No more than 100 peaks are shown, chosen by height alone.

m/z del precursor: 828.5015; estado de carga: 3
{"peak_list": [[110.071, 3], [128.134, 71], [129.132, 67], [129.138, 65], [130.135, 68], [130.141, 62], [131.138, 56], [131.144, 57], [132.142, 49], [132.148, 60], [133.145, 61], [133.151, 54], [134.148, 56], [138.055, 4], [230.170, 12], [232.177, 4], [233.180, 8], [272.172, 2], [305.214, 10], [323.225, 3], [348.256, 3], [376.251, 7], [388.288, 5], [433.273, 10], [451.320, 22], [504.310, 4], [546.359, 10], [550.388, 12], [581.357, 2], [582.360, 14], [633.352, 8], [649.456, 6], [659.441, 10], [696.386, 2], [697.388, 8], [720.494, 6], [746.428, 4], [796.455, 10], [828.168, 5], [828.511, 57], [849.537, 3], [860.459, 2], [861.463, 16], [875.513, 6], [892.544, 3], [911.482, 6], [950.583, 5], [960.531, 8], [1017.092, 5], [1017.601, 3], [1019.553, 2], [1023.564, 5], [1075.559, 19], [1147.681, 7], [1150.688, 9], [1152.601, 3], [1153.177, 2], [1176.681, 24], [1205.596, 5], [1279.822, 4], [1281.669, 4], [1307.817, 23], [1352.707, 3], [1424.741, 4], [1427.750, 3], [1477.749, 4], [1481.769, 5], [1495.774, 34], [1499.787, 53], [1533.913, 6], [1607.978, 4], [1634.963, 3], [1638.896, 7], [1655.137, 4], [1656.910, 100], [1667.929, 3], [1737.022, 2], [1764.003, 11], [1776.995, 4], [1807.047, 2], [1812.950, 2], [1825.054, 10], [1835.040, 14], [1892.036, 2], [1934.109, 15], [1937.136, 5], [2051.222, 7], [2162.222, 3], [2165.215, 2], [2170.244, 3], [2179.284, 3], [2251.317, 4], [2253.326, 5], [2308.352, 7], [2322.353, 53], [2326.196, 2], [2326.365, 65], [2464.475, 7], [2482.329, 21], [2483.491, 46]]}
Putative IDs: {"(+304.21)-QLISEK(+304.21)PETEAVVK(+304.21)": 0.99}
Mods: a TMTpro tag on the N-terminus, a TMTpro tag on K6 and a TMTpro tag on K14
Molecular formula: C93[13C]21H194N20[15N]6O33
Theoretical neutral mass: 2482.4828 Da
Error: -0.1 ppm
Matched intensity: 60%
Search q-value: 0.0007
Taxon: Rattus norvegicus
Measured neutral mass: 2482.483 Da
Specificity: one end was not made by the enzyme
Fragment assignments: y1 451.320, y2 550.388, y3 649.456, y4 720.494, y5 849.537, y6 950.583, y8 1176.681, y11 1825.054, y13 2051.222, b1 433.273, b2 546.359, b3 659.441, b5 875.513, b6 1307.817, b8 1533.913, b9 1634.963, b10 1764.003, b11 1835.040, b12 1934.109, b13++ 1017.092, y11-H2O 1807.047, a6 1279.822, parent 2483.491, cleaved tag 305.214, reporter 128.134, reporter 129.132, reporter 129.138, reporter 130.135, reporter 130.141, reporter 131.138, reporter 131.144, reporter 132.142, reporter 132.148, reporter 133.145, reporter 133.151, reporter 134.148, b13++ isotope 1017.601

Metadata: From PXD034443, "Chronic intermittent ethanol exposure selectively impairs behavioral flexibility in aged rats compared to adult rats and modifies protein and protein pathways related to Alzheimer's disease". Sample source (organism): Rattus norvegicus. Recorded for this sample: material: hippocampus; time: aged (70 weeks old at start); tmt mix: ethanol gavage and water gavage rats; fraction: 17. Digestion: trypsin. Spectra from Q Exactive HF.